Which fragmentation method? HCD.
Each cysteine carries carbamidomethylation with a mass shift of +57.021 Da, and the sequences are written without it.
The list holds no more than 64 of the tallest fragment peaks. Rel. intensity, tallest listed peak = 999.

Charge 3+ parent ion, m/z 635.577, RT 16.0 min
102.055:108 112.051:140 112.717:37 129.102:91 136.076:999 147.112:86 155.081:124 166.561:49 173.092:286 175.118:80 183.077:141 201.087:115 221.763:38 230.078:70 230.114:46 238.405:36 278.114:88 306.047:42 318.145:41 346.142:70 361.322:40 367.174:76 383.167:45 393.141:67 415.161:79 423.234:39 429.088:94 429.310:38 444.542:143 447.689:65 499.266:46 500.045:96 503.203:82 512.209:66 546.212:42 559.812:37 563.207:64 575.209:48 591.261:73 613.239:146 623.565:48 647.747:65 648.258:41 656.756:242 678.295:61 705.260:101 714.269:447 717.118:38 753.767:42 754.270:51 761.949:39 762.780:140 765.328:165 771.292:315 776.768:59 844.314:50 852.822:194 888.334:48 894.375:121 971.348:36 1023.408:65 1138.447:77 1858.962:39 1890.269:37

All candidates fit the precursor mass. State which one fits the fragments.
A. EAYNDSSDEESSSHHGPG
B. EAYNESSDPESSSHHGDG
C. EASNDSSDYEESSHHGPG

EAYNDSSDEESSSHHGPG, option A. Count the b and y ions that match: 19 for A, 5 for B and 8 for C.

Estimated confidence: almost certain, 99%
Peak identities: 102.055 (a1), 136.076 (imm Y), 155.081 (y2-H2O), 173.092 (y2), 183.077 (b2-H2O), 201.087 (b2), 230.078 (int(ND)), 230.114 (y3), 278.114 (int(YN)), 346.142 (b3-H2O), 367.174 (y4), 383.167 (y8²⁺), 393.141 (int(YND)), 447.689 (y9²⁺), 503.203 (y10-H2O²⁺), 512.209 (y10²⁺), 575.209 (b5-H2O), 591.261 (y6), 613.239 (y12²⁺), 647.747 (y13-H2O²⁺), 656.756 (y13²⁺), 678.295 (y7), 705.260 (y14-H2O²⁺), 714.269 (y14²⁺), 762.780 (y15-NH3²⁺), 765.328 (y8), 771.292 (y15²⁺), 844.314 (y16-NH3²⁺), 852.822 (y16²⁺), 888.334 (y17²⁺), 894.375 (y9), 1023.408 (y10), 1138.447 (y11)